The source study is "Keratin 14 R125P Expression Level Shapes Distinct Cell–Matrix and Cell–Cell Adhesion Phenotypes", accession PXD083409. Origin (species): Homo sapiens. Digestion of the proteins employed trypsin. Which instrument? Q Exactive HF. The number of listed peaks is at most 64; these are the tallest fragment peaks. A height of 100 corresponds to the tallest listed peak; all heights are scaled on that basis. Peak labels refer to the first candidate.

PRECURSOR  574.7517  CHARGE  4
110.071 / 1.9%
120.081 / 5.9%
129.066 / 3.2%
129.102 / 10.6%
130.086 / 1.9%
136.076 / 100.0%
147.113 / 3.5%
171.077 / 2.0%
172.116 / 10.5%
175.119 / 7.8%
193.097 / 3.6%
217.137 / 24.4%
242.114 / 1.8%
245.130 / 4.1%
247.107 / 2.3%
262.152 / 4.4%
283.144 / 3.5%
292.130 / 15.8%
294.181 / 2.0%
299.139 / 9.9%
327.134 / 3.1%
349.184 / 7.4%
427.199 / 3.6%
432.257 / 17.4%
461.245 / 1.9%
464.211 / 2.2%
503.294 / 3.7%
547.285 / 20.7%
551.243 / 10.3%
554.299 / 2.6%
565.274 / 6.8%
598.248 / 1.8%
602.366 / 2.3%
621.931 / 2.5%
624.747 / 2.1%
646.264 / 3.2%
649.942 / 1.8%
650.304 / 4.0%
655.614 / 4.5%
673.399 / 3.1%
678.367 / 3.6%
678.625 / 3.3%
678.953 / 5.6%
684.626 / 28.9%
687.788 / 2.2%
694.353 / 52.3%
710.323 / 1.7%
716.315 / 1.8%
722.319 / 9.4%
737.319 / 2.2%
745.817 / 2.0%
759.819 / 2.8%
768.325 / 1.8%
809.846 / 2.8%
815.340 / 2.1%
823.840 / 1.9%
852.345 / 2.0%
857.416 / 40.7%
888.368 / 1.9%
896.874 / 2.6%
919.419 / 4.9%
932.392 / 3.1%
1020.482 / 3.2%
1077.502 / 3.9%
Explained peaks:
* 136.08 = immonium Y
* 175.12 = y1
* 217.14 = a2
* 245.13 = b2
* 262.15 = y2
* 349.18 = y3
* 464.21 = y4
* 551.24 = y5
* 650.30 = y6
* 815.34 = y15^2
* 888.37 = y16-NH3^2
* 896.87 = y16^2
* 932.39 = y17^2
Likeliest peptide: MLSTAYEQSAQAAQQVSDSSR, carrying a calcium ion in place of two protons (+37.947 Da) at an undetermined site
Confidence in the match: leaning